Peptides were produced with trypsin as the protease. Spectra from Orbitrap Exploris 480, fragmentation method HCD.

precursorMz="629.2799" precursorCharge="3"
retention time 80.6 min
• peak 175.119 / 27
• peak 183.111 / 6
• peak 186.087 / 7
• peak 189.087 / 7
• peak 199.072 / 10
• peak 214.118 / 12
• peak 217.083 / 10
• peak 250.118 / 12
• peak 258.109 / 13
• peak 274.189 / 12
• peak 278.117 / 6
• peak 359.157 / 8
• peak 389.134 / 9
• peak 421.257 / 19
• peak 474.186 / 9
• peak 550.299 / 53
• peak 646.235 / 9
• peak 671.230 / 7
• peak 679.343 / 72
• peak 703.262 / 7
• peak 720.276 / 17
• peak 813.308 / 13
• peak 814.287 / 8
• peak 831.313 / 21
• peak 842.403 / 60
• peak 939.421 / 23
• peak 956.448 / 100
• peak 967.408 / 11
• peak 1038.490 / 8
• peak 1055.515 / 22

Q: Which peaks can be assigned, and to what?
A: 175.119 = y_1; 186.087 = internal-GQ; 189.087 = internal-DT-CO; 199.072 = internal-DT-H2O; 214.118 = internal-VN; 217.083 = internal-DT; 258.109 = b_3; 274.189 = y_2; 359.157 = b_4; 389.134 = internal-DTDG; 421.257 = y_3; 474.186 = b_5; 550.299 = y_4; 646.235 = b_7; 679.343 = y_5; 703.262 = b_8; 813.308 = b_9-H2O; 814.287 = b_9-NH3; 831.313 = b_9; 842.403 = y_6; 939.421 = y_7-NH3; 956.448 = y_7; 1038.490 = y_8-NH3; 1055.515 = y_8

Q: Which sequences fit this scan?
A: {"AADTDGDGQVNYEEFVR": "secure, 99%"}

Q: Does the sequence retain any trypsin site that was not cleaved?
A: No.

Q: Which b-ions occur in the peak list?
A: b3, b4, b5, b7, b8 and b9.

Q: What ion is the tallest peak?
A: The ion y_7 accounts for m/z 956.448: the last 7 residues (NYEEFVR), charge 1+.